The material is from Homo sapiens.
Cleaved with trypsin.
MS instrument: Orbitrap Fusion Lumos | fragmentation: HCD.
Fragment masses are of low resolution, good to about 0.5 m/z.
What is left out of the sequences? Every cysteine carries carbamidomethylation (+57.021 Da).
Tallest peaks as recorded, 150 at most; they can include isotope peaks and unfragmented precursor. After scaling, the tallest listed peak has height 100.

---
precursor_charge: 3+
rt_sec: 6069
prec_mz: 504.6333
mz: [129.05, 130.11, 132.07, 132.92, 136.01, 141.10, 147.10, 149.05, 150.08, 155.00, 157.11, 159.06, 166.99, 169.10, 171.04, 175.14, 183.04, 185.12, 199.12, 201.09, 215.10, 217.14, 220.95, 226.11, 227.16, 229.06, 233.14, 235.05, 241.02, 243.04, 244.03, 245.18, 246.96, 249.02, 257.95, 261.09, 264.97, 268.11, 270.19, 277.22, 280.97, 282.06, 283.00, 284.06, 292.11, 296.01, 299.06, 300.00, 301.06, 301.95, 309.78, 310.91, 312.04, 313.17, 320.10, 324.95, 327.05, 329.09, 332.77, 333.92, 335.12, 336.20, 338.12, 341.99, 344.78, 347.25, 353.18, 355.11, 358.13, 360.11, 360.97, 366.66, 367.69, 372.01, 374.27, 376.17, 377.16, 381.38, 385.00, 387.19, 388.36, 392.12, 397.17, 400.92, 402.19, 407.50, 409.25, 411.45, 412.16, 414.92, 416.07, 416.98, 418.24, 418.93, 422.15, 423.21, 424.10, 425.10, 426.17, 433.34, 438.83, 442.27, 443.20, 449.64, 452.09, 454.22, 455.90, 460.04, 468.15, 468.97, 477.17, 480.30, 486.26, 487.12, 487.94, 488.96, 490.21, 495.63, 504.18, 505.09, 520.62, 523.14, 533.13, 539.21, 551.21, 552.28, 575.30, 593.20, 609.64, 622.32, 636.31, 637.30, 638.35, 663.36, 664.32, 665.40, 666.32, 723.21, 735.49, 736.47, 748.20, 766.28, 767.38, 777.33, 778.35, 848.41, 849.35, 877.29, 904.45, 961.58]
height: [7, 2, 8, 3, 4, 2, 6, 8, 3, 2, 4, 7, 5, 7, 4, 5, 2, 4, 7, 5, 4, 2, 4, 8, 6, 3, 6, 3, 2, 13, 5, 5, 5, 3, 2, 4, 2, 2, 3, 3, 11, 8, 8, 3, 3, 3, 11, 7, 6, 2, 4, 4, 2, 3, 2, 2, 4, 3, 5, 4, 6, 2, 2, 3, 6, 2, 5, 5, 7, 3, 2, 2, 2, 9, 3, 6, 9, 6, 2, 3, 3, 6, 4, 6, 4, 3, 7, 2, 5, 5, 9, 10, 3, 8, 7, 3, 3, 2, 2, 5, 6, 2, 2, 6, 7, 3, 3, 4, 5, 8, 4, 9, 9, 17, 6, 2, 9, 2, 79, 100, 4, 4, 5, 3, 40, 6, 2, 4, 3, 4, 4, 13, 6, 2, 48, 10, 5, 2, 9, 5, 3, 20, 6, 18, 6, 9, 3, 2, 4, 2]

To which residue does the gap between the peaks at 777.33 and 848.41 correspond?
The separation is 71.08, consistent with alanine (A) at residue mass 71.04.

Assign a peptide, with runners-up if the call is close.
APVLVALALIESGMK
Confidence in the match: confident

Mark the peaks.
664.32: y6
551.21: y5
777.33: y7
665.40: y6 M+1
735.49: b8
848.41: y8
480.30: b5
129.05: y1-H2O
169.10: b2
422.15: y4
778.35: y7 M+1
552.28: y5 M+1
335.12: y3
147.10: y1
736.47: b8 M+1
261.09: y2-NH3
849.35: y8 M+1
268.11: b3
141.10: a2

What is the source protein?
Protein tyrosine phosphatase type IVA 3 (PTP4A3, O75365), residues 111 to 125.

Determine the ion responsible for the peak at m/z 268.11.
m/z 268.11 is identified as b3, representing the first 3 residues (APV), charge 1+.

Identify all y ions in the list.
y1, y3, y4, y5, y6, y7 and y8.

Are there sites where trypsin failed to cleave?
No site was missed.